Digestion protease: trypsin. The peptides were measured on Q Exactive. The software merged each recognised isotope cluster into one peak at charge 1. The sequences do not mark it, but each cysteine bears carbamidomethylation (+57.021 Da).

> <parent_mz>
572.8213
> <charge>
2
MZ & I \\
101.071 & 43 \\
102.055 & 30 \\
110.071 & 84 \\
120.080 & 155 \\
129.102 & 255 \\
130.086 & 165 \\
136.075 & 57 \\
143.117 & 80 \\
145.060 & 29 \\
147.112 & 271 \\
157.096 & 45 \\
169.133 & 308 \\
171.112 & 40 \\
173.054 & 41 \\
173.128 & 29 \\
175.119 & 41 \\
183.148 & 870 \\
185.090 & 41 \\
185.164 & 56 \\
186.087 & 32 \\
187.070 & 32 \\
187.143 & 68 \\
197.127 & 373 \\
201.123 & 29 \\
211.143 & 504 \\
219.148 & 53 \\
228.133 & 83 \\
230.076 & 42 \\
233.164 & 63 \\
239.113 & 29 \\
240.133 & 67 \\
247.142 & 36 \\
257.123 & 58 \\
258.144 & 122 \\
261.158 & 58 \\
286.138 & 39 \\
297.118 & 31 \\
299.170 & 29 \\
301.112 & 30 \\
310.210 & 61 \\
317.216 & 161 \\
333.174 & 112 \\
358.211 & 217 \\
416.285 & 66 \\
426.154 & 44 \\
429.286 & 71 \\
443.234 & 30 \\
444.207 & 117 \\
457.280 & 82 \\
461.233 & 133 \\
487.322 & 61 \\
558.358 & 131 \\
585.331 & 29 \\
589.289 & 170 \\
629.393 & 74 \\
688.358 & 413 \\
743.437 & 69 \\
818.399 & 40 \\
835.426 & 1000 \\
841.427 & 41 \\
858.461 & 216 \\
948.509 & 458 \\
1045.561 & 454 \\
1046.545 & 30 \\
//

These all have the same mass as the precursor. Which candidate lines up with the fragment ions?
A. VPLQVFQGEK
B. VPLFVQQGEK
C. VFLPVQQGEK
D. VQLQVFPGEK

Pick B, VPLFVQQGEK. The matched b and y ions number 8 for A, 11 for B, 8 for C and 4 for D.

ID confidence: high, 99%
Interpreted peaks: 101.07 [Q immonium], 102.06 [E immonium], 120.08 [F immonium], 129.10 [y(1)-H2O], 130.09 [y(1)-NH3], 147.11 [y(1)], 169.13 [a(2)], 183.15 [int PL-CO], 186.09 [int QG], 187.07 [int GE], 197.13 [b(2)], 211.14 [int PL], 219.15 [int FV-CO], 228.13 [int VQ], 233.16 [int LF-CO], 247.14 [int FV], 257.12 [int QQ], 258.14 [y(2)-H2O], 261.16 [int LF], 310.21 [b(3)], 333.17 [y(3)], 358.21 [int PLF], 429.29 [a(4)], 444.21 [y(4)-NH3], 457.28 [b(4)], 461.23 [y(4)], 589.29 [y(5)], 688.36 [y(6)], 818.40 [y(7)-NH3], 835.43 [y(7)], 948.51 [y(8)], 1045.56 [y(9)]